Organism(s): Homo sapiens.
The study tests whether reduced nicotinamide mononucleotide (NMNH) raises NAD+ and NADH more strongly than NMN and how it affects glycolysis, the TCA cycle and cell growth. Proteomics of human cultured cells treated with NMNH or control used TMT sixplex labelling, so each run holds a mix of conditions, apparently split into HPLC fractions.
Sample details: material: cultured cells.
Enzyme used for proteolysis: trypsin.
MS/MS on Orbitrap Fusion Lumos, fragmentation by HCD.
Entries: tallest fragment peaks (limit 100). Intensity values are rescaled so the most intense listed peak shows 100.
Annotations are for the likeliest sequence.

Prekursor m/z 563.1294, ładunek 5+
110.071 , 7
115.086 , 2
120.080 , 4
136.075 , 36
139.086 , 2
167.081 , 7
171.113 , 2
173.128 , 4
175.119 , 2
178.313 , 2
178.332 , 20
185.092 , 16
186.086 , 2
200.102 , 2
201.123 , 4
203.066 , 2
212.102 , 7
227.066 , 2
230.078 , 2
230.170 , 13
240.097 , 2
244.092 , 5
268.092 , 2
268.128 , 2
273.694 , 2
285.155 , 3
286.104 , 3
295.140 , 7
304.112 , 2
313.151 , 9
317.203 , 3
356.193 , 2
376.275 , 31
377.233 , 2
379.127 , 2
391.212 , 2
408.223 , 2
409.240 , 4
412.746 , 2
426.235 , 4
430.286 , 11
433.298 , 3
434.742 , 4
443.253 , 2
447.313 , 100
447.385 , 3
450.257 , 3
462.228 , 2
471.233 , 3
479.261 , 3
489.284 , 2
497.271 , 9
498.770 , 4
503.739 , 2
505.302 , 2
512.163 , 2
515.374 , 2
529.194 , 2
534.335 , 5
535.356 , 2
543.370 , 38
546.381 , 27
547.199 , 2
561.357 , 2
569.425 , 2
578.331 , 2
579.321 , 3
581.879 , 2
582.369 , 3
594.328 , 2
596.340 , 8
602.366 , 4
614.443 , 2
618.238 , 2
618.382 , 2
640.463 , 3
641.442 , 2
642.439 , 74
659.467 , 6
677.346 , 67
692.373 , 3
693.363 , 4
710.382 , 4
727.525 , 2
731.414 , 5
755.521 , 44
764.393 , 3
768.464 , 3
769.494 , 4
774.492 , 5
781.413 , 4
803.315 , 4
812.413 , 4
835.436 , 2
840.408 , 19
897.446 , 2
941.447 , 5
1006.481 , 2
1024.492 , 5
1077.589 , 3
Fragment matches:
m/z 376.275: y(1) +K[TMT6plex]
m/z 447.313: y(2) +A
m/z 546.381: y(3) +V
m/z 273.694: y(3)^2+
m/z 659.467: y(4) +L
m/z 774.492: y(5) +D
m/z 1077.589: y(8) +DST
m/z 317.203: b(1) +[TMT6plex]-S
m/z 430.286: b(2) +L
m/z 543.370: b(3) +L
m/z 642.439: b(4) +V
m/z 755.521: b(5) +I
m/z 594.328: y(9)-H2O^2+
m/z 515.374: a(3)
m/z 614.443: a(4)
m/z 727.525: a(5)
m/z 171.113: int. AV
m/z 186.086: int. NA
m/z 200.102: int. AQ
m/z 203.066: int. DS
m/z 212.102: int. PN
m/z 244.092: int. QD
m/z 285.155: int. AVN
m/z 286.104: int. DST-H2O
m/z 295.140: int. PNT-H2O
m/z 304.112: int. DST
m/z 313.151: int. PNT
m/z 356.193: int. AVNA
m/z 426.235: int. IPNT
m/z 497.271: int. PNTLA
m/z 596.340: int. PNTLAV
m/z 230.170: whole tag
Call: [TMT6plex]-SLLVIPNTLAVNAAQDSTDLVAK[TMT6plex] (prob. 99%)
Mods: a TMT 6/10/11-plex tag on the N-terminus and a TMT 6/10/11-plex tag on K23; Backbone bonds with an ion: 11 of 22